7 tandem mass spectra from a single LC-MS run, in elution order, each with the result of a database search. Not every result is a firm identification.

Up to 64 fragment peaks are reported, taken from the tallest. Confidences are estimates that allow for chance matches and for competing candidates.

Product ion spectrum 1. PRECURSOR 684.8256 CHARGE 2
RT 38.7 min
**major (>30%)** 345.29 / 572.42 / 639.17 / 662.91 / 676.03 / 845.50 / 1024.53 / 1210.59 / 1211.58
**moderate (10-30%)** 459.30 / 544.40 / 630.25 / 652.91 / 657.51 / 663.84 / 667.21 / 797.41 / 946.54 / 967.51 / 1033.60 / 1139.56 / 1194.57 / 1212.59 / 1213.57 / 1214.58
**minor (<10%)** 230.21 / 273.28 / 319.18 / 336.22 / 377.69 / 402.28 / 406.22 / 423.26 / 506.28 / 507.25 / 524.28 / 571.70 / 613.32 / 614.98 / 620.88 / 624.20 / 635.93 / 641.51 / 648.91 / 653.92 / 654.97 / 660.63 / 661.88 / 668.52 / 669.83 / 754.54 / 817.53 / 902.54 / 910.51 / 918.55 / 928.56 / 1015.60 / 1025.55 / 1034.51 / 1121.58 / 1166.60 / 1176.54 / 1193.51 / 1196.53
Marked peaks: 319.18 y2-NH3+ | 336.22 y2+ | 345.29 b1+ | 402.28 b2+ | 406.22 y3-NH3+ | 423.26 y3+ | 459.30 b3+ | 506.28 y4-H2O+ | 507.25 y4-NH3+ | 524.28 y4+ | 544.40 a4+ | 572.42 b4+ | 657.51 a5+ | 667.21 y5-NH3+ | 676.03 precursor-H2O++ | 797.41 y6+ | 817.53 a6+ | 845.50 b6+ | 910.51 y7+ | 918.55 a7+ | 928.56 b7-H2O+ | 946.54 b7+ | 967.51 y8+ | 1015.60 b8-H2O+ | 1024.53 y9+ | 1025.55 y9+ iso1 | 1033.60 b8+ | 1034.51 b8+ iso1 | 1193.51 b9+
Peptide call: (tmt)-DGGLIC(cam)TSC(cam)R(cit), 90%
Mods: a TMT 6/10/11-plex tag on the N-terminus, carbamidomethylation on C6, carbamidomethylation on C9 and citrullination on R10 | Error: -0.7 ppm | Share of listed intensity explained: 54% | Backbone bonds with an ion: 8 of 9 | Protein: Coronin-1A (CORO1A, P31146) | Organism: Homo sapiens | Precursor neutral mass: 1367.637 Da

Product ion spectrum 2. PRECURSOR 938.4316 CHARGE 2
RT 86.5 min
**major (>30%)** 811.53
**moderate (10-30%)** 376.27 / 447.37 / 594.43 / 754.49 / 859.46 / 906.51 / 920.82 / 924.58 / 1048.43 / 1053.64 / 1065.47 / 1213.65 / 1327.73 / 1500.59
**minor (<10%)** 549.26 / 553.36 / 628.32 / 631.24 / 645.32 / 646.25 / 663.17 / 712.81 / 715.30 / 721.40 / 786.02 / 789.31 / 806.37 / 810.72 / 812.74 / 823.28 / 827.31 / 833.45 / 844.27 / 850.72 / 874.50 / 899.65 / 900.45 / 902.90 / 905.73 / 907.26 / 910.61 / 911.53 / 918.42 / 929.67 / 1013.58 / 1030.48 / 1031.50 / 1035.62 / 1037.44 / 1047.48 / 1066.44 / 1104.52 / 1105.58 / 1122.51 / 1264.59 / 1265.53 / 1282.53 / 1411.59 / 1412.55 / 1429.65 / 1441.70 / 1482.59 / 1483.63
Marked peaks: 376.27 y1+ | 447.37 y2+ | 549.26 b5+ | 594.43 y3+ | 645.32 b6-H2O+ | 646.25 b6-NH3+ | 721.40 y10++ | 754.49 y4+ | 786.02 y11++ | 806.37 b7-NH3+ | 811.53 y5+ | 823.28 b7+ | 859.46 y12++ | 906.51 y6-H2O+ | 924.58 y6+ | 929.67 precursor-H2O++ | 1035.62 y7-H2O+ | 1037.44 a9+ | 1047.48 b9-H2O+ | 1048.43 b9-NH3+ | 1053.64 y7+ | 1065.47 b9+ | 1066.44 b9+ iso1 | 1104.52 b10-H2O+ | 1122.51 b10+ | 1213.65 y8+ | 1264.59 b11-H2O+ | 1265.53 b11-NH3+ | 1282.53 b11+ | 1327.73 y9+ | 1411.59 b12-H2O+ | 1429.65 b12+ | 1441.70 y10+ | 1482.59 b13-H2O+ | 1483.63 b13-NH3+ | 1500.59 b13+
Peptide call: ASFENNC(cam)EIGC(cam)FAK(tmt), 99%
Mods: carbamidomethylation on C7, carbamidomethylation on C11 and a TMT 6/10/11-plex tag on K14 | Error: -0.4 ppm | Share of listed intensity explained: 80% | Backbone bonds with an ion: 12 of 13 | Protein: Eukaryotic translation initiation factor 6 (EIF6, P56537) | Organism: Homo sapiens | Precursor neutral mass: 1874.849 Da

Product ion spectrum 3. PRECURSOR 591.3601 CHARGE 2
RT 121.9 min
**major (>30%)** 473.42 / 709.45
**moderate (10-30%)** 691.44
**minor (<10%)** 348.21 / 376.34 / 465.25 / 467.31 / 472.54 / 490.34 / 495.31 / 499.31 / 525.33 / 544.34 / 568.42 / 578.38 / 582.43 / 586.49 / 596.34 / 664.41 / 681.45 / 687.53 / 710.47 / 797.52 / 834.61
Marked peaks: 348.21 b3+ | 376.34 y1+ | 467.31 a4+ | 473.42 y2+ | 490.34 y6-H2O++ | 495.31 b4+ | 499.31 y6++ | 578.38 b5-H2O+ | 582.43 precursor-H2O++ | 586.49 y3+ | 596.34 b5+ | 681.45 a6+ | 687.53 y4+ | 691.44 b6-H2O+ | 709.45 b6+ | 710.47 b6+ iso1 | 834.61 y5+
Peptide call: IAYFTLPK(tmt), 99%
Mods: a TMT 6/10/11-plex tag on K8 | Error: -0.2 ppm | Share of listed intensity explained: 95% | Backbone bonds with an ion: 6 of 7 | Protein: Regulator of nonsense transcripts 1 (UPF1, Q92900) | Organism: Homo sapiens | Precursor neutral mass: 1180.706 Da

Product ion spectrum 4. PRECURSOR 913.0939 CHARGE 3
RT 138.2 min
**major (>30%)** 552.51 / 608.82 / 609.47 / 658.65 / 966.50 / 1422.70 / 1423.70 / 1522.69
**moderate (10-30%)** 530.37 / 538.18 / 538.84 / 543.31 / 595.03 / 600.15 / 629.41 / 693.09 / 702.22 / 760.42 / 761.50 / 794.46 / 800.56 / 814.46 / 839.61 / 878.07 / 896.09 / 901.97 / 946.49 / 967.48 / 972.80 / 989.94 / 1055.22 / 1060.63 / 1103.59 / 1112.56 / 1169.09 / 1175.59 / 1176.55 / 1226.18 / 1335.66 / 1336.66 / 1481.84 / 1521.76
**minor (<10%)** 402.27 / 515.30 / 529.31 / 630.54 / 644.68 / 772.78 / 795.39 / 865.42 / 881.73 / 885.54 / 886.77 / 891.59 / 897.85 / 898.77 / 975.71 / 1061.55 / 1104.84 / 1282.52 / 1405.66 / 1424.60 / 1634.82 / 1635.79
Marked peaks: 402.27 y3+ | 515.30 y4+ | 530.37 b3+ | 552.51 b8++ | 608.82 b9++ | 629.41 y5+ | 630.54 y5+ iso1 | 658.65 b10++ | 693.09 b11-H2O++ | 702.22 b11++ | 760.42 y6+ | 772.78 b12-H2O++ | 794.46 b5+ | 795.39 b5+ iso1 | 839.61 b13++ | 886.77 y14++ | 891.59 b6-H2O+ | 946.49 y7+ | 966.50 b7+ | 967.48 b7+ iso1 | 972.80 y16++ | 1055.22 b16++ | 1060.63 y8+ | 1061.55 y8+ iso1 | 1103.59 b8+ | 1175.59 y9+ | 1282.52 b20++ | 1335.66 y10+ | 1405.66 y11-NH3+ | 1422.70 y11+ | 1423.70 y11+ iso1 | 1521.76 y12+ | 1634.82 y13+ | 1635.79 y13+ iso1
Peptide call: (tmt)-NGETYN(deam)GHLVSC(cam)DNWMNINLR, 90%
Mods: a TMT 6/10/11-plex tag on the N-terminus, deamidation on N6 and carbamidomethylation on C12 | Error: +0.4 ppm | Share of listed intensity explained: 63% | Backbone bonds with an ion: 15 of 20 | Protein: U6 snRNA-associated Sm-like protein LSm4 (LSM4, Q9Y4Z0) | Organism: Homo sapiens | Precursor neutral mass: 2736.260 Da

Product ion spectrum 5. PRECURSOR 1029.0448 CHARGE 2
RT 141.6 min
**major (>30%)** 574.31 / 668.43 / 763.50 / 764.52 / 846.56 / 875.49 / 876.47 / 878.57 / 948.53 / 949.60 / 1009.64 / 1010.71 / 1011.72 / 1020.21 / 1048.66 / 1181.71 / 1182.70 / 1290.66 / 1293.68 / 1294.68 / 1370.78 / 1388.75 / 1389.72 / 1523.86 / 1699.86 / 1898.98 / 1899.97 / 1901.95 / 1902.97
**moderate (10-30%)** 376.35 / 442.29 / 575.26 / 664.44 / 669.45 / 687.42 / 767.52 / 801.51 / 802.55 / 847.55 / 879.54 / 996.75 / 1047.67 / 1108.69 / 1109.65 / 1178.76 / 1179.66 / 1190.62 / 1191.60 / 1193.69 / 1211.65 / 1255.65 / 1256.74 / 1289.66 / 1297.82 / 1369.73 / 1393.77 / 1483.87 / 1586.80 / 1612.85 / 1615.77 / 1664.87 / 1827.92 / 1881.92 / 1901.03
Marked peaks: 376.35 y1+ | 574.31 b3+ | 575.26 b3+ iso1 | 664.44 y4+ | 687.42 b4+ | 763.50 y5+ | 764.52 y5+ iso1 | 801.51 b5+ | 878.57 y6+ | 948.53 b6+ | 1009.64 y7+ | 1047.67 b7+ | 1108.69 y8+ | 1178.76 b8+ | 1255.65 y9+ | 1293.68 b9+ | 1369.73 y10+
Peptide call: (tmt)-SQELNFVMDVNSSK(tmt) with an M+1 precursor, 95%
Mods: a TMT 6/10/11-plex tag on the N-terminus and a TMT 6/10/11-plex tag on K14 | Share of listed intensity explained: 24% | Backbone bonds with an ion: 9 of 13 | Protein: Ankyrin repeat and KH domain-containing protein 1 (ANKHD1, Q8IWZ3) | Organism: Homo sapiens | Precursor neutral mass: 2056.075 Da (M+1 peak)

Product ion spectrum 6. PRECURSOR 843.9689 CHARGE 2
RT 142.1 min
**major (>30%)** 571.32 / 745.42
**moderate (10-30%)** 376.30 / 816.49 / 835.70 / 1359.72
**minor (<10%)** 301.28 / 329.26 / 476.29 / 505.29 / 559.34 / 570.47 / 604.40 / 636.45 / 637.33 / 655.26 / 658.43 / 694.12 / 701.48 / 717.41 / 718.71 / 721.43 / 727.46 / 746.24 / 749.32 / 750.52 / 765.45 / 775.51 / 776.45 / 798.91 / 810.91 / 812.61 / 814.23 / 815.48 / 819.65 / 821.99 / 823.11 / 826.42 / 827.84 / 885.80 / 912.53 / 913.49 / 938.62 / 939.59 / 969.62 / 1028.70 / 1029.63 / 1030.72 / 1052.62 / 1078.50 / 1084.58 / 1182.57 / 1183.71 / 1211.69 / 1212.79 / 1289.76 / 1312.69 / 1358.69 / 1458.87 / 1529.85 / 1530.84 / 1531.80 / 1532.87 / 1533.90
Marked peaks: 301.28 a1+ | 329.26 b1+ | 376.30 y1+ | 476.29 b2+ | 505.29 y2+ | 604.40 y3+ | 636.45 b3+ | 701.48 y4-NH3+ | 721.43 a4+ | 749.32 b4+ | 775.51 y5+ | 912.53 b5+ | 938.62 y6+ | 969.62 b6+ | 1182.57 b8+ | 1211.69 y8+ | 1358.69 y9+
Peptide call: (tmt)-VFC(cam)LYGNVEK(tmt), 90%
Mods: a TMT 6/10/11-plex tag on the N-terminus, carbamidomethylation on C3 and a TMT 6/10/11-plex tag on K10 | Error: +0.9 ppm | Share of listed intensity explained: 17% | Backbone bonds with an ion: 9 of 9 | Protein: Heterogeneous nuclear ribonucleoprotein L (HNRNPL, P14866) | Organism: Homo sapiens | Precursor neutral mass: 1685.923 Da | Termini: one end was not made by the enzyme

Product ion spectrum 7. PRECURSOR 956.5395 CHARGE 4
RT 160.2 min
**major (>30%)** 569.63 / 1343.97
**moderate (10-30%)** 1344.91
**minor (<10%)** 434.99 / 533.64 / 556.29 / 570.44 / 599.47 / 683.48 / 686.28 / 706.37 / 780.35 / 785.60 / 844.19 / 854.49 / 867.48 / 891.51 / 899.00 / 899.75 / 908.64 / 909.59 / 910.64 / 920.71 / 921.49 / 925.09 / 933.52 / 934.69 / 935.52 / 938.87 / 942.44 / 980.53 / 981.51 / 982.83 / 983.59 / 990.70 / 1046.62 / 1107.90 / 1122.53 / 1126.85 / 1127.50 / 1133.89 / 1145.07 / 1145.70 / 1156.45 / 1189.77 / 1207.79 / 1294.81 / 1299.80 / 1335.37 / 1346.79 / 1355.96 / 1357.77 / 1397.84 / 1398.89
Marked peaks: 569.63 b9++ | 1107.90 b30+++
Peptide call: (tmt)-QGLALRPGDPPLLPPRPPQGLEPTLQPSAPQQAR with an M+1 precursor, 75%; alternatively none of these, 25%
Precursor neutral mass: 3822.129 Da (M+1 peak)

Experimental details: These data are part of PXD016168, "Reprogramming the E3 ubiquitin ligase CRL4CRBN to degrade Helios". Sample species: Homo sapiens. Conditions of this sample: run type: fraction series; strain: Jurkat; material: cells; health: T-cell acute lymphoblastic leukemia cell line; time: 4 hours; tmt channels: vehicle (DMSO) x3, ALV1 1 µM, ALV2 1 µM; fraction: 24. The enzyme used for digestion was trypsin. MS2 spectra: CID, acquired on Orbitrap Fusion Lumos. Expect fragment mass errors of up to 0.5 m/z.